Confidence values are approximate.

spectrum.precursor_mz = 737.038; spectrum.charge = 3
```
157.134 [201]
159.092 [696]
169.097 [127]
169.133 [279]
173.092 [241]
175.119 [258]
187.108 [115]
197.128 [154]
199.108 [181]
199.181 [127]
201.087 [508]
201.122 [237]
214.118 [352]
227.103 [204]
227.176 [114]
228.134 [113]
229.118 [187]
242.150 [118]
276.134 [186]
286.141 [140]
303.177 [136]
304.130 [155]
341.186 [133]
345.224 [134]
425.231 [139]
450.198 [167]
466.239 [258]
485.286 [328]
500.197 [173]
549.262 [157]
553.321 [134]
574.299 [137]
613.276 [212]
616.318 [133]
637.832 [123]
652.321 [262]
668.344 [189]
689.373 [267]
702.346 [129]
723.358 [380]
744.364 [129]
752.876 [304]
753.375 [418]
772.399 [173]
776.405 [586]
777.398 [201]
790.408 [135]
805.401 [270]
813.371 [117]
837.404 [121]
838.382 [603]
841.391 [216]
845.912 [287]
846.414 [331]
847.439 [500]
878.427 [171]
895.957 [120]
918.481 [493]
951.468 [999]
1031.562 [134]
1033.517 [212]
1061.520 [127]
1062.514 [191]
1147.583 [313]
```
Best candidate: SSFQVQLASNPVLDAWYGAR - near certain
Modifications: none
Elemental formula: C100H149N27O30
Theoretical neutral mass: 2208.0964 Da
Share of listed intensity explained: 34%
Cleavages seen: 11 of 19
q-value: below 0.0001
Protein match: Actin-related protein 5 (ACTR5, Q9H9F9)
Organism: Homo sapiens
Neutral mass: 2208.092 Da
Residues whose order the peaks leave open: S1-Q4, Q6-L7, A8-N10, P11-V12, G18-A19
Identified fragments:
```
157.134 [201] [unknown]
159.092 [696] [immonium W]
169.097 [127] [unknown]
169.133 [279] [unknown]
173.092 [241] [unknown]
175.119 [258] [y1]
187.108 [115] [unknown]
197.128 [154] [unknown]
199.108 [181] [unknown]
199.181 [127] [unknown]
201.087 [508] [unknown]
201.122 [237] [unknown]
214.118 [352] [unknown]
227.103 [204] [unknown]
227.176 [114] [unknown]
228.134 [113] [unknown]
229.118 [187] [unknown]
242.150 [118] [unknown]
276.134 [186] [unknown]
286.141 [140] [unknown]
303.177 [136] [y3]
304.130 [155] [b3-H2O]
341.186 [133] [unknown]
345.224 [134] [unknown]
425.231 [139] [unknown]
450.198 [167] [b4]
466.239 [258] [y4]
485.286 [328] [unknown]
500.197 [173] [unknown]
549.262 [157] [b5]
553.321 [134] [unknown]
574.299 [137] [y10^2]
613.276 [212] [unknown]
616.318 [133] [unknown]
637.832 [123] [unknown]
652.321 [262] [y5]
668.344 [189] [unknown]
689.373 [267] [unknown]
702.346 [129] [unknown]
723.358 [380] [y6]
744.364 [129] [unknown]
752.876 [304] [unknown]
753.375 [418] [unknown]
772.399 [173] [b7-H2O]
776.405 [586] [unknown]
777.398 [201] [unknown]
790.408 [135] [b7]
805.401 [270] [unknown]
813.371 [117] [unknown]
837.404 [121] [unknown]
838.382 [603] [y7]
841.391 [216] [unknown]
845.912 [287] [unknown]
846.414 [331] [unknown]
847.439 [500] [unknown]
878.427 [171] [unknown]
895.957 [120] [unknown]
918.481 [493] [unknown]
951.468 [999] [y8]
1031.562 [134] [unknown]
1033.517 [212] [y9-NH3]
1061.520 [127] [unknown]
1062.514 [191] [b10]
1147.583 [313] [y10]
```

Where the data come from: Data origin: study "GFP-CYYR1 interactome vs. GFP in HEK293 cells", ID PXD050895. The sample under study is from Homo sapiens. Sample conditions: strain: HEK293; material: cell lysate; extract: GFP-Trap affinity pull-down. The proteins were cleaved with trypsin. Run on Q Exactive HF-X, fragmented with HCD.